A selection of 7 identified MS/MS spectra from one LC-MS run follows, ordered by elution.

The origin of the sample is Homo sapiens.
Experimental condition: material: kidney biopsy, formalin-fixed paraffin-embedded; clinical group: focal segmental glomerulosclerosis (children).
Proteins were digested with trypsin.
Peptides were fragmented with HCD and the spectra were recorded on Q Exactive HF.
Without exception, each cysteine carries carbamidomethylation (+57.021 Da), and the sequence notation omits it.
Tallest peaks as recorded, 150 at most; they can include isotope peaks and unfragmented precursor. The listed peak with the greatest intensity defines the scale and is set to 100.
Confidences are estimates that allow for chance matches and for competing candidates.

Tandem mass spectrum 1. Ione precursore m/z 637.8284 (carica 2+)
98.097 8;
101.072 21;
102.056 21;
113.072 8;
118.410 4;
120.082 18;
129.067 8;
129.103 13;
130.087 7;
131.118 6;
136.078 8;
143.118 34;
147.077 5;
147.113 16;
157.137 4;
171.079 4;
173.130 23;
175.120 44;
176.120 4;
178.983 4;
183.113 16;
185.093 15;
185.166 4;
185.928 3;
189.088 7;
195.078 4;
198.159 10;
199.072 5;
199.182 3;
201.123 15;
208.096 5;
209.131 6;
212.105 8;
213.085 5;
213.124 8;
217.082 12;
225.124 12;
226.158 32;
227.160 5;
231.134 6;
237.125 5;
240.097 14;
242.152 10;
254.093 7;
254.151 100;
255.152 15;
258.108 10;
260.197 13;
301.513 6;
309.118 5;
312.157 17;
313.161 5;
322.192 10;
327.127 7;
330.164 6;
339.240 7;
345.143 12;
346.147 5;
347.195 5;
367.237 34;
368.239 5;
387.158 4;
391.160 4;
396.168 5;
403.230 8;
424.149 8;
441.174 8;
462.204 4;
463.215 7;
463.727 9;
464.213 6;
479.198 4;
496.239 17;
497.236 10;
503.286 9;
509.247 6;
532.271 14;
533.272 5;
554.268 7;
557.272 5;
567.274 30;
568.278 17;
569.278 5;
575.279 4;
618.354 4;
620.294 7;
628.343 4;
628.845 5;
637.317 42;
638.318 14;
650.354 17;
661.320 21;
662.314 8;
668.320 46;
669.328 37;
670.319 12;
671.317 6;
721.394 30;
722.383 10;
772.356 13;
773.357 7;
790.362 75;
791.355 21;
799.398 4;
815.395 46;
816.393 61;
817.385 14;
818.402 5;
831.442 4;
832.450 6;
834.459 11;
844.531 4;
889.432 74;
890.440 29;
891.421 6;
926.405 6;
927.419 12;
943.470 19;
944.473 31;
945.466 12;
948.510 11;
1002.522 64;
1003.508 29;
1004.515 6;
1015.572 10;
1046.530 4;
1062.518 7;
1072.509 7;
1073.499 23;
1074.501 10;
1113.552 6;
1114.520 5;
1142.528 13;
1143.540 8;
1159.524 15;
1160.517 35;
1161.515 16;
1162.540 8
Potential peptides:
  DPNNLAFNEIK (90%)
Identified fragments:
ion	m/z
y1	147.113
y2	260.197
y4	503.286
y5	650.354
y6	721.394
y7	834.459
y8	948.510
b2	213.085
b3	327.127
b4	441.174
b5	554.268
b7	772.356
y1-18	129.103
y1-17	130.087
b2-18	195.078
b3-18	309.118
b4-17	424.149
a2	185.093
E immonium	102.056
F immonium	120.082
b7 13C	773.357

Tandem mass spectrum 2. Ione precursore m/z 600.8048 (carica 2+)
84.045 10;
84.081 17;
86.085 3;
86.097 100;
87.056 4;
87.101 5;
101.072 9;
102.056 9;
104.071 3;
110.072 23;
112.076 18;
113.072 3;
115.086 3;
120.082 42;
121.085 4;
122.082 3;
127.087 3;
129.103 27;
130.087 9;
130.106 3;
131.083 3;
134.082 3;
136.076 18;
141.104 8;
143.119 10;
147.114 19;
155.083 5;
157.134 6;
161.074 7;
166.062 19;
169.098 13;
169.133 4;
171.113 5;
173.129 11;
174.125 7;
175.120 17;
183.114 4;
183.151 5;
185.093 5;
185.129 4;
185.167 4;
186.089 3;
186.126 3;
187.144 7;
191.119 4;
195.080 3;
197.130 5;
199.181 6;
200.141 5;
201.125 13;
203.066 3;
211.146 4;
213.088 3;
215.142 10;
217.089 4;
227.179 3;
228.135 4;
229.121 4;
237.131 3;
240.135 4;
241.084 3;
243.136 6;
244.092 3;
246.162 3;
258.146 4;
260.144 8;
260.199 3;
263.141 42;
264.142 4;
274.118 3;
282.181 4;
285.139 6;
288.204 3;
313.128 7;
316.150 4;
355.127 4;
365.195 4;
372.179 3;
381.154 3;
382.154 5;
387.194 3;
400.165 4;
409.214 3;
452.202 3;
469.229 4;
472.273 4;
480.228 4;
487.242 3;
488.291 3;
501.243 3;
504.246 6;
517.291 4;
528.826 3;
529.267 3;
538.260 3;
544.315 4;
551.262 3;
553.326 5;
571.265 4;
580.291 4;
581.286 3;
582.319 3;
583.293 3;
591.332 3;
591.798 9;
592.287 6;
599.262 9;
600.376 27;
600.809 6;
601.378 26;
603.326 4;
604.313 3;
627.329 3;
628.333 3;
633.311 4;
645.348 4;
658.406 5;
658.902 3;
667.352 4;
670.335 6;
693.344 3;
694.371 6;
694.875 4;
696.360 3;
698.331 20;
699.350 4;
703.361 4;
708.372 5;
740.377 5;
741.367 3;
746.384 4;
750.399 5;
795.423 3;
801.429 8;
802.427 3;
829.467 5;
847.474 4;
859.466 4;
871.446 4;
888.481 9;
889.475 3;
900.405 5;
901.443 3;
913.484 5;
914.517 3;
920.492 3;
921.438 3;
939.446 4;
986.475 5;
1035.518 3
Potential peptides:
  ITDYGLESFR (90%)
Identified fragments:
ion	m/z
y1	175.120
y6	708.372
y7	871.446
y8	986.475
b2	215.142
b2-18	197.130
a2	187.144
p-18^2	591.798
p-17^2	592.287
p^2	600.809
int(GLES)	387.194
E-18 immonium	84.045
L/I immonium	86.097
E immonium	102.056
F immonium	120.082
Y immonium	136.076
L/I immonium 13C	87.101
F immonium 13C	121.085

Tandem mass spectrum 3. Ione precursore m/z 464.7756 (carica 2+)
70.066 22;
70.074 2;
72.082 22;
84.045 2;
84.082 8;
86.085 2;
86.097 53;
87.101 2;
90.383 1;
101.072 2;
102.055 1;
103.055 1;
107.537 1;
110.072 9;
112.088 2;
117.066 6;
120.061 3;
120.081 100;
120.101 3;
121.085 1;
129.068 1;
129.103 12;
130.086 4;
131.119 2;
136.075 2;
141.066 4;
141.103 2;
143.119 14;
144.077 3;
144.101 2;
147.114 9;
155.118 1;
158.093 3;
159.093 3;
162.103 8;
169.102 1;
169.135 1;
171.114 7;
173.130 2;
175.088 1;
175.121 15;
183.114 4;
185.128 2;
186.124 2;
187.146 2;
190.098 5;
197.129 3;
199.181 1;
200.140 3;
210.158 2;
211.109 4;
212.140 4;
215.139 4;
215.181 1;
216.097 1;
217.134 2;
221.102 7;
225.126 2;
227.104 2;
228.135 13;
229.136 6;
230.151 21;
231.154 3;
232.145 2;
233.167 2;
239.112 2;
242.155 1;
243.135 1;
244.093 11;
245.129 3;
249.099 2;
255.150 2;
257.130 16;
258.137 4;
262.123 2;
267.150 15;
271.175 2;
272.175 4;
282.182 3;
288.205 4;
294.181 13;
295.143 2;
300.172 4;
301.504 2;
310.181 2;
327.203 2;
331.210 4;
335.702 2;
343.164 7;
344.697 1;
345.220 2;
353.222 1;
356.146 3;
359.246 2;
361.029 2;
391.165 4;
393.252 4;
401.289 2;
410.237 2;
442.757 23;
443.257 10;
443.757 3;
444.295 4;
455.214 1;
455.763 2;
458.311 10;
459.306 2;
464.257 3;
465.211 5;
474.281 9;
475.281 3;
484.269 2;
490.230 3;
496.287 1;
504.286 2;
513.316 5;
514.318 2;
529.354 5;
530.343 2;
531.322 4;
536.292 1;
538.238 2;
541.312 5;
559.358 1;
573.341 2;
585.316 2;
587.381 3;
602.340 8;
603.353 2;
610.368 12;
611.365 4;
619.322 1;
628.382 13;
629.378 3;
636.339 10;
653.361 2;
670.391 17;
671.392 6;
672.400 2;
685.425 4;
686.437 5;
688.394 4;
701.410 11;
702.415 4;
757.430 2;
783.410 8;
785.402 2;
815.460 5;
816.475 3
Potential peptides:
  LNVQWLR (99%)
Identified fragments:
ion	m/z
y1	175.121
y2	288.205
y3	474.281
y4	602.340
y5	701.410
y6	815.460
b2	228.135
b3	327.203
y1-17	158.093
y2-17	271.175
y4-17	585.316
b2-17	211.109
b3-17	310.181
a2	200.140
p-18^2	455.763
V immonium	72.082
Q-17 immonium	84.045
L/I immonium	86.097
Q immonium	101.072
R-17 immonium	112.088
W immonium	159.093
L/I immonium 13C	87.101
y3 13C	475.281
y5 13C	702.415

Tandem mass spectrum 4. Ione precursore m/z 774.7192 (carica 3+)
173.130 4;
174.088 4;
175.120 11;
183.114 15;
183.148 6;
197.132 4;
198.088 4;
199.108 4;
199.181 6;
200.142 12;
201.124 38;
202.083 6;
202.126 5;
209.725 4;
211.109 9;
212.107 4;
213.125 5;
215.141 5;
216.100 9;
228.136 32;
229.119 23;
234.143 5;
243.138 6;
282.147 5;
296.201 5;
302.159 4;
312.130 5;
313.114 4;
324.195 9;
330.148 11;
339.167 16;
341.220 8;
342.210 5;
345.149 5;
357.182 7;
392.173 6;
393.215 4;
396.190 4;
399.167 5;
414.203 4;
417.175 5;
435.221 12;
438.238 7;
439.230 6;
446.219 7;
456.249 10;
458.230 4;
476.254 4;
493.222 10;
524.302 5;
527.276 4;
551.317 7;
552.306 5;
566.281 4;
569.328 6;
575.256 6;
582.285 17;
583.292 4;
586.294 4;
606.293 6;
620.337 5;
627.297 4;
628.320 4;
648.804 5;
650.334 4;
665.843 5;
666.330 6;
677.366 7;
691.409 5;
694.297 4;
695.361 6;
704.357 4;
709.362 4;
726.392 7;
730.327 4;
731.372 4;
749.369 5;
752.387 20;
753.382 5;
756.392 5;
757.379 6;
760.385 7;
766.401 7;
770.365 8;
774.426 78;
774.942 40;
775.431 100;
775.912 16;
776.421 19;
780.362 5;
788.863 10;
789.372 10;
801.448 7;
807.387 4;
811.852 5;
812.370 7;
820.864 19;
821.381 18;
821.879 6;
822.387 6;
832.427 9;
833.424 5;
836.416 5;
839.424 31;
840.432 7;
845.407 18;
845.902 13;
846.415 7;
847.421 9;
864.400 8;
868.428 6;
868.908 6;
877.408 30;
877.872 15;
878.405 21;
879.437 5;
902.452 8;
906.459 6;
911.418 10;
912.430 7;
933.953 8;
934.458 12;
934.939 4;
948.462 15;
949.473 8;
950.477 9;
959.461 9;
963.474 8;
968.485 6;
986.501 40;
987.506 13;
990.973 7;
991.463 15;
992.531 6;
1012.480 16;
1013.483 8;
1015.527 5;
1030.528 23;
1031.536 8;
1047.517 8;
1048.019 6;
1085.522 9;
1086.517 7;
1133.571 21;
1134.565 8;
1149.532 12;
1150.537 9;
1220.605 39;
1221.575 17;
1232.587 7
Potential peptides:
  EVLNILTNEFHTSM[+15.9949]ALTGCR (99%)
Identified fragments:
ion	m/z
y1	175.120
y3	392.173
y4	493.222
y8	911.418
y10	1149.532
y10^2	575.256
y11^2	648.804
y14^2	820.864
y15^2	877.408
y16^2	933.953
y17^2	990.973
y18^2	1047.517
b2	229.119
b3	342.210
b4	456.249
b5	569.328
y7-64	760.385
y9-64	948.462
y10-64	1085.522
y11-64	1232.587
y14-64^2	788.863
y14-18^2	811.852
y15-64^2	845.407
y15-17^2	868.908
b2-18	211.109
b3-18	324.195
b4-18	438.238
b5-18	551.317
b5-17	552.306
b16-18^2	906.459
a2	201.124
p-64^3	753.382
int(LNI)	341.220
int(LTNE)	458.230
a2 13C	202.126
y15-64^2 13C	845.902
y16^2 13C	934.458
y9-64 13C	949.473
y9-64 13C2	950.477
y18^2 13C	1048.019
y10-64 13C	1086.517
y10 13C	1150.537
Apparently also in the isolation window: NSQSFFSGLFGGSSK, charge 2, m/z 775.37; its peaks: b2 202.083, b4 417.175, y5 435.221, y10 986.501, y11 1133.571, y12 1220.605

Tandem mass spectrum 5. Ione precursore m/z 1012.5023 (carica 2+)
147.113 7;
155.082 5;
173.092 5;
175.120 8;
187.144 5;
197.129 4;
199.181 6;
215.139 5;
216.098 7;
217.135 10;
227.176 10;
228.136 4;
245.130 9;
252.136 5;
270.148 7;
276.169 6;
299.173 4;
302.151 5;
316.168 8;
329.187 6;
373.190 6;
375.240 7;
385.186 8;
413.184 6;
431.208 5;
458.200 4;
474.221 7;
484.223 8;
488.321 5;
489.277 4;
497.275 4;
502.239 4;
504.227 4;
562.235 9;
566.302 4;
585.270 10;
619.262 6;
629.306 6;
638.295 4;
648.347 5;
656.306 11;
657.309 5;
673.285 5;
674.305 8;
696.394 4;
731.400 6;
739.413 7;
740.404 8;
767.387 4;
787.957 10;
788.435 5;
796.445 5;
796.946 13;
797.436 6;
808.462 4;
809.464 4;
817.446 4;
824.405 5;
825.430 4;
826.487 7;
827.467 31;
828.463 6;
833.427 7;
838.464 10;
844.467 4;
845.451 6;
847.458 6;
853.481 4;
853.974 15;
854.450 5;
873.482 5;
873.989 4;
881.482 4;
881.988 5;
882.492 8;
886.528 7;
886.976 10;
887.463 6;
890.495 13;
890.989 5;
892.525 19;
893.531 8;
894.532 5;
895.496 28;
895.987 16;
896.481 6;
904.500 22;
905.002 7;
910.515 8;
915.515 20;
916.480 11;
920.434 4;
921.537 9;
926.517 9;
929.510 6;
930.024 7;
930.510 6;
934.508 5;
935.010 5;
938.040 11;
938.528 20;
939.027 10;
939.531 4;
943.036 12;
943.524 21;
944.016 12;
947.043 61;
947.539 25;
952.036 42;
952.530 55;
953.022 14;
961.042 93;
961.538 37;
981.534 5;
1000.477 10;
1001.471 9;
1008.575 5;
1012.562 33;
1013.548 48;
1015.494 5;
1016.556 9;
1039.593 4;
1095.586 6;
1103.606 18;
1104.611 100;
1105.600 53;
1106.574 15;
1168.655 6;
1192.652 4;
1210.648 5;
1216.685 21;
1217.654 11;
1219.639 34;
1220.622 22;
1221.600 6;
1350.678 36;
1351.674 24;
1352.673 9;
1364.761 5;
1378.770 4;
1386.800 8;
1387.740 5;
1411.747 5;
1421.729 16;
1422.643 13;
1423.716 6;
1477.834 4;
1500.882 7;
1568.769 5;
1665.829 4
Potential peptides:
  ATEGPFAMDPDSGFLLVTR (99%)
Identified fragments:
ion	m/z
y1	175.120
y2	276.169
y3	375.240
y4	488.321
y8	892.525
y10	1104.611
y11	1219.639
y12	1350.678
y13	1421.729
y14	1568.769
y15	1665.829
y15^2	833.427
b2	173.092
b7	674.305
y15-18^2	824.405
b2-18	155.082
b6-18	585.270
b7-18	656.306
int(GPF)	302.151
int(PFA)	316.168
int(GPFA)	373.190
int(PFAMD)	562.235
b7-18 13C	657.309
y8 13C	893.531
y8 13C2	894.532
y12 13C	1351.674
y12 13C2	1352.673

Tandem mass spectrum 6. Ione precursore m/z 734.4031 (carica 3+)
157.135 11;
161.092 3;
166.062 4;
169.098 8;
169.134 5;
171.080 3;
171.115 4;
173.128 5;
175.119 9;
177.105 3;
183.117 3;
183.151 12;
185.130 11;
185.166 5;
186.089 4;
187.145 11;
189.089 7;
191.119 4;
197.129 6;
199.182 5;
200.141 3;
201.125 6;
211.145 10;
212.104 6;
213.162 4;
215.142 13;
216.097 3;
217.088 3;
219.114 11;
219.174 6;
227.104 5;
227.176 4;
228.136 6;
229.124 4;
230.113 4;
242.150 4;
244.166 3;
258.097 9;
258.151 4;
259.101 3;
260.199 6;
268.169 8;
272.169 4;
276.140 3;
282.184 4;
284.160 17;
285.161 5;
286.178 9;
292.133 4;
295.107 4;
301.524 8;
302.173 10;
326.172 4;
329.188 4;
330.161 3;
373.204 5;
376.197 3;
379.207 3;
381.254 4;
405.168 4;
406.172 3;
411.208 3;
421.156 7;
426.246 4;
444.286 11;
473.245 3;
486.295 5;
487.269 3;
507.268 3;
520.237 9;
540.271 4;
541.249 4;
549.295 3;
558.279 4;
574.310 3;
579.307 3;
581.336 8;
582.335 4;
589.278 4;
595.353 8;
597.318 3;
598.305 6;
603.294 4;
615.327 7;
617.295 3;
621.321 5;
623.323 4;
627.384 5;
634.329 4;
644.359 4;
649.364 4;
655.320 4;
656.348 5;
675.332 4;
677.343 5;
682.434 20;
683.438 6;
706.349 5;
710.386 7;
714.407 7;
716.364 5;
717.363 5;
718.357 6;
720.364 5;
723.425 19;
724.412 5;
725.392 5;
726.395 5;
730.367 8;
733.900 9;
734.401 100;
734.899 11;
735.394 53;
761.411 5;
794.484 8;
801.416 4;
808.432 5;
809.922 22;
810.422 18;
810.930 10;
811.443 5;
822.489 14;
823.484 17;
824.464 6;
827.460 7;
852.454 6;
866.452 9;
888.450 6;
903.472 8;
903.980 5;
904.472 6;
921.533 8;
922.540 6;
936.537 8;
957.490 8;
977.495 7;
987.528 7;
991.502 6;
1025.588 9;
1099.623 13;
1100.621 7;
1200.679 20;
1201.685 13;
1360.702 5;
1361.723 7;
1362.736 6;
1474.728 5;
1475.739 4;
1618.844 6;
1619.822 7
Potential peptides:
  TSLAPLPCYVYLIEHPSLK (99%)
Identified fragments:
ion	m/z
y2	260.199
y4	444.286
y5	581.336
y6	710.386
y7	823.484
y8	936.537
y9	1099.623
y11	1361.723
y13	1618.844
y13^2	809.922
y14^2	866.452
b2	189.089
b3	302.173
b4	373.204
y13-17^2	801.416
b2-18	171.080
b3-18	284.160
b12-18	1360.702
a2	161.092
p^3	734.401
int(LAP)	282.184
int(PCY)	421.156
int(PLPCYV)	730.367
b3-18 13C	285.161
y5 13C	582.335
y13^2 13C	810.422
y13^2 13C2	810.930
y9 13C	1100.621
y11 13C	1362.736

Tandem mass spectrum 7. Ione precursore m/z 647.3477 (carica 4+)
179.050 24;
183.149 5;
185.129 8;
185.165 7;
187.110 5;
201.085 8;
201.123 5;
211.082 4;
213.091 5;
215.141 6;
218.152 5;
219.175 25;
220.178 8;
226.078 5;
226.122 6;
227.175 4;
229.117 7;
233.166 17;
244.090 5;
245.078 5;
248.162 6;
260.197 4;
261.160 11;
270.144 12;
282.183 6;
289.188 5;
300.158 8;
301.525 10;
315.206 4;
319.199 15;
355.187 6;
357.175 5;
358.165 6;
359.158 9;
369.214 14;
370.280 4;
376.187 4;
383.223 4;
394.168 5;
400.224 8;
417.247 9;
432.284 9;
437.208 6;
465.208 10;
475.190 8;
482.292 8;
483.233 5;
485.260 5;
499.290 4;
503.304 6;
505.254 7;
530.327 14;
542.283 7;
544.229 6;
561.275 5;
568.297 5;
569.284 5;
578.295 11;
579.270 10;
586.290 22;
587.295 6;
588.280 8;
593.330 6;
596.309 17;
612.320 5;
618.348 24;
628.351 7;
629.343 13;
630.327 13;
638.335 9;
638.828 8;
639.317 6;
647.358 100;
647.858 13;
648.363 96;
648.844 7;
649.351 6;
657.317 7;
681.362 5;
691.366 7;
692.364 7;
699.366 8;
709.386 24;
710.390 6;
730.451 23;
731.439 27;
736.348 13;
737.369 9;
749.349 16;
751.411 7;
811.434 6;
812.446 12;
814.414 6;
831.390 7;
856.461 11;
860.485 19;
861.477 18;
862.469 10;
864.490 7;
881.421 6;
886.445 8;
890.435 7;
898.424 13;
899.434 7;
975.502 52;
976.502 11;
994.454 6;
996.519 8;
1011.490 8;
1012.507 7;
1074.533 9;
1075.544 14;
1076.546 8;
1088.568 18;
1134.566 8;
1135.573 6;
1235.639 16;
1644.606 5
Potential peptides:
  AEVQNLGGELVVSGVDSAMSLIQAAK (90%)
Identified fragments:
ion	m/z
y2	218.152
y3	289.188
y4	417.247
y5	530.327
y7	730.451
y8	861.477
y11	1134.566
b2	201.085
b3	300.158
b9	898.424
y2-17	201.123
y4-17	400.224
b9 13C	899.434
y11 13C	1135.573